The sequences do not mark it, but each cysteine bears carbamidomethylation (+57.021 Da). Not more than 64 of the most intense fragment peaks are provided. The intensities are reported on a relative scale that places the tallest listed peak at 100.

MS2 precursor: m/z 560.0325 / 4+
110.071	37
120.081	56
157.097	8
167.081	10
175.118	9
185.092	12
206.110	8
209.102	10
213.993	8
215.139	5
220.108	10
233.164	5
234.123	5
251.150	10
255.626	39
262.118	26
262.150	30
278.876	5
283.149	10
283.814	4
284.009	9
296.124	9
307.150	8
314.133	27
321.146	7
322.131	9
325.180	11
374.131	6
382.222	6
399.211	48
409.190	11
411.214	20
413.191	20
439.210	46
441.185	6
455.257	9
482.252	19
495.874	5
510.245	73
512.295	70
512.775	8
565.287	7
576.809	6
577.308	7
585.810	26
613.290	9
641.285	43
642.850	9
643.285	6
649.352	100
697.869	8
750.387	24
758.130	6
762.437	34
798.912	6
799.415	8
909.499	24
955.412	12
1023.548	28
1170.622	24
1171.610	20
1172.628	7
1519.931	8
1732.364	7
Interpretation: PGFHAMPSEIFNFLHLHSR (prob. 0.99)
Modifications: none; Molecular formula: C104H149N29O25S; Calculated mass: 2236.1000 Da; Error: +0.4 ppm; Matched intensity: 84%; Bond coverage: 14 of 18; Protein match: Alpha-2,8-sialyltransferase 8E (ST8SIA5, O15466); Residues: 345-363; Order not shown by the fragments: P1-H4, E9-I10
Explained peaks:
110.071	37 "imm(H)"
120.081	56 "imm(F)"
157.097	8 "int. PS-28"
167.081	10 "int. PS-18"
175.118	9 "y1"
185.092	12 "int. PS"
206.110	8 "unknown"
209.102	10 "int. HA"
213.993	8 "unknown"
215.139	5 "unknown"
220.108	10 "b4^2+"
233.164	5 "unknown"
234.123	5 "int. FN-28"
251.150	10 "int. LH"
255.626	39 "b5^2+"
262.118	26 "int. FN"
262.150	30 "y2"
278.876	5 "unknown"
283.149	10 "unknown"
283.814	4 "unknown"
284.009	9 "unknown"
296.124	9 "int. PSE-18"
307.150	8 "unknown"
314.133	27 "int. PSE"
321.146	7 "b6^2+"
322.131	9 "unknown"
325.180	11 "y5^2+"
374.131	6 "unknown"
382.222	6 "unknown"
399.211	48 "y3"
409.190	11 "int. FNF"
411.214	20 "a4"
413.191	20 "b8^2+"
439.210	46 "b4"
441.185	6 "unknown"
455.257	9 "y7^2+"
482.252	19 "a5"
495.874	5 "unknown"
510.245	73 "b5"
512.295	70 "y4"
512.775	8 "unknown"
565.287	7 "unknown"
576.809	6 "y9-18^2+"
577.308	7 "y9-17^2+"
585.810	26 "y9^2+"
613.290	9 "a6"
641.285	43 "b6"
642.850	9 "unknown"
643.285	6 "unknown"
649.352	100 "y5"
697.869	8 "y11-18^2+"
750.387	24 "y12^2+"
758.130	6 "unknown"
762.437	34 "y6"
798.912	6 "y13^2+"
799.415	8 "y13^2+ iso1"
909.499	24 "y7"
955.412	12 "unknown"
1023.548	28 "y8"
1170.622	24 "y9"
1171.610	20 "unknown"
1172.628	7 "unknown"
1519.931	8 "unknown"
1732.364	7 "unknown"

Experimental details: Source species: Homo sapiens. Peptides were produced with trypsin as the protease. Tandem mass spectra were obtained by HCD.